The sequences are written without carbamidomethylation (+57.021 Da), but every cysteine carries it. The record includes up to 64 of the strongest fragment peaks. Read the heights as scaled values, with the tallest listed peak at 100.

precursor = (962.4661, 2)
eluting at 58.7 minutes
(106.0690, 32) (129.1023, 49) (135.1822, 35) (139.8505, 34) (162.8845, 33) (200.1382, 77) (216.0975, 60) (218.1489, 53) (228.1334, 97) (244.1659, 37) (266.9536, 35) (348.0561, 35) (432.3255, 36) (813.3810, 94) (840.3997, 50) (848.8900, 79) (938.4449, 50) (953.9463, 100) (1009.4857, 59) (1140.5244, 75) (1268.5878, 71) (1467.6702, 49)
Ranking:
* NLAGTAQQMANDKYAEAK: strong, 90%
Elemental formula: C80H130N24O29S
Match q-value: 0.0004
Protein match: Uncharacterized protein (Mp_5g23710, A0AAF6BLK4)
Residues: 155-172
Taxon: Marchantia polymorpha
Identified fragments:
y1-18: 129.1023
a2: 200.1382
y2: 218.1489
b2: 228.1334
y15(2+): 813.3810
y16-17(2+): 840.3997
y16(2+): 848.8900
y8: 938.4449
precursor-17(2+): 953.9463
y9: 1009.4857
y10: 1140.5244
y11: 1268.5878
y13: 1467.6702

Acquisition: In terms of species, the sample is from Marchantia polymorpha. Conditions of this sample: run type: fraction series; material: thallus with rhizoids; pooled conditions: Tak-1, Tak-2, Mpfer-1, Mpmri-1; extract: strong cation exchange fractionation; fraction: SCX fraction 8. Enzyme: trypsin. Fragmentation was carried out by HCD, with Q Exactive Plus as the instrument.